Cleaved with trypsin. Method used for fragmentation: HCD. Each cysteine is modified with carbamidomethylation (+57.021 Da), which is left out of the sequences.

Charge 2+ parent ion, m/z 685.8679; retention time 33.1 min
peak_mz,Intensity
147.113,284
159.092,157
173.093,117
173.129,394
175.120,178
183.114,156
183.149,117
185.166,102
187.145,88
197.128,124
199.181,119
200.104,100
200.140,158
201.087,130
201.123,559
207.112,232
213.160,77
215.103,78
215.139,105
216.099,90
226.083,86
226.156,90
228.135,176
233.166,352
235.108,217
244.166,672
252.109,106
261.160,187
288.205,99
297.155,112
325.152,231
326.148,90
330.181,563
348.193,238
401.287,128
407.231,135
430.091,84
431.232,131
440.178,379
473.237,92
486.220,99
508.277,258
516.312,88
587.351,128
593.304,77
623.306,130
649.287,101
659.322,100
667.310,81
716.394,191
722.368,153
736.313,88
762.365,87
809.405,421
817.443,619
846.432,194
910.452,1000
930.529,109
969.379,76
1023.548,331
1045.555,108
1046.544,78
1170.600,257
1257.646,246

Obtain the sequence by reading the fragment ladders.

Precursor: m/z 685.8679; charge: 2+; neutral mass: 1369.721 Da.

y series from the C-terminal end, starting value H2O + H+ (19.018):
y1 147.113: +128.095 = K
y2 244.166: +97.053 = P
y3 407.231: +163.065 = Y
y4 508.277: +101.046 = T
y5 623.306: +115.029 = D
y6 722.368: +99.062 = V
y7 809.405: +87.037 = S
y8 910.452: +101.047 = T
y9 1023.548: +113.096 = L/I
y10 1170.600: +147.052 = F
y11 1257.646: +87.046 = S
Interval from the last y ion to the full peptide (MH+): 113.08 = L/I

b series, N-terminal end first, starting from the mass of a proton (1.007):
b2 201.123: +200.116 = maybe L/I + S, or T + V; order not shown
b3 348.193: +147.070 = F

The peptide matched here is ISFLTSVDTYPK; its mass is calculated as 1369.713 Da. The ladders do not distinguish L from I.

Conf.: 99%
Explained peaks: y1 (147.113); a2 (173.129); b2-H2O (183.114); int. LT-CO (187.145); int. LT-H2O (197.128); b2 (201.123); int. SF-CO (207.112); int. VD (215.103); int. LT (215.139); y2-H2O (226.156); int. FL-CO (233.166); int. SF (235.108); y2 (244.166); int. FL (261.160); b3-H2O (330.181); b3 (348.193); y3 (407.231); y4 (508.277); y5 (623.306); y6 (722.368); y7 (809.405); y8 (910.452); y9 (1023.548); y10 (1170.600); y11 (1257.646)